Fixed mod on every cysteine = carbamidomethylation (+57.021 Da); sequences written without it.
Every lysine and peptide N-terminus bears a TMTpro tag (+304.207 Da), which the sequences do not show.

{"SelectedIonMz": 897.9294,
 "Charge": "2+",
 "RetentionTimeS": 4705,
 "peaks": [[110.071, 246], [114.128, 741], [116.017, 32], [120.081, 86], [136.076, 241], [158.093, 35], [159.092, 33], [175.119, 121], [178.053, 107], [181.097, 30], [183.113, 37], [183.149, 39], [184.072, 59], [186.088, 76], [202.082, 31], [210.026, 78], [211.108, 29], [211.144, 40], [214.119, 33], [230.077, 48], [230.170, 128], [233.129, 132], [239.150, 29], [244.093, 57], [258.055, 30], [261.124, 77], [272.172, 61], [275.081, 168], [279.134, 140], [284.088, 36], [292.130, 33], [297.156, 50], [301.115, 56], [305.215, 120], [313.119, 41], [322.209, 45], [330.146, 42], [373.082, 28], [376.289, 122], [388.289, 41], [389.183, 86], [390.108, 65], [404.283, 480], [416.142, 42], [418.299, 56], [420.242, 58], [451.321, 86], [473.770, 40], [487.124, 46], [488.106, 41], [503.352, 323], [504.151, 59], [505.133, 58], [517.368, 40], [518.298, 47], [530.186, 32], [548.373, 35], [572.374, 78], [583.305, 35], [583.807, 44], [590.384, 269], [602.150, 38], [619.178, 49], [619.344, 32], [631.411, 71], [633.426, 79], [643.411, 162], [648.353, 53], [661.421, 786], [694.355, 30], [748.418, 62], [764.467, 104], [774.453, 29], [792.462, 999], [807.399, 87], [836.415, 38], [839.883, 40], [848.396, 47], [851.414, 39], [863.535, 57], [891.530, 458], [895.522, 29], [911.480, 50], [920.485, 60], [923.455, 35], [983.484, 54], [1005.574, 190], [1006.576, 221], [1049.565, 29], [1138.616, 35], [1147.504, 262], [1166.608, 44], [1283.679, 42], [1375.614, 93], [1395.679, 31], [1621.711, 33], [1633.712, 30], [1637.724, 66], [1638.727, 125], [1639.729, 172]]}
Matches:
- DLDGMFIYNCSR (fairly high)
Mods: only the fixed ones; Elemental formula: C71[13C]7H120N18[15N]2O24S2; Error: +2.3 ppm; Protein match: ATPase MORC2A (Morc2a, Q69ZX6); Position in protein: 378-389; Organism: Mus musculus; Neutral mass: 1793.844 Da
Fragment assignments: 120.081 = imm F; 136.076 = imm Y; 158.093 = y1-NH3; 175.119 = y1; 305.215 = intact tag; 420.242 = b1; 648.353 = b3; 836.415 = b5; 983.484 = b6; 1147.504 = y9; 1375.614 = y11

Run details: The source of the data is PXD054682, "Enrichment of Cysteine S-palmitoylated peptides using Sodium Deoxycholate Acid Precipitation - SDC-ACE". Species in the dataset: Acyrthosiphon pisum and Mus musculus. Conditions of this sample: material: tissue membrane protein fraction (pooled TMT mix of six tissues); tmt channels: kidney, heart, brain, liver, brown adipose tissue, white adipose tissue (2 replicates each), tissue mixture; extract: SDC-ACE enriched de-palmitoylated peptides; method: TMTpro labelling, high pH RP fractionation, Orbitrap Exploris 480, HCD; fraction: high pH fraction 05. Digested with trypsin. The data were collected using HCD fragmentation.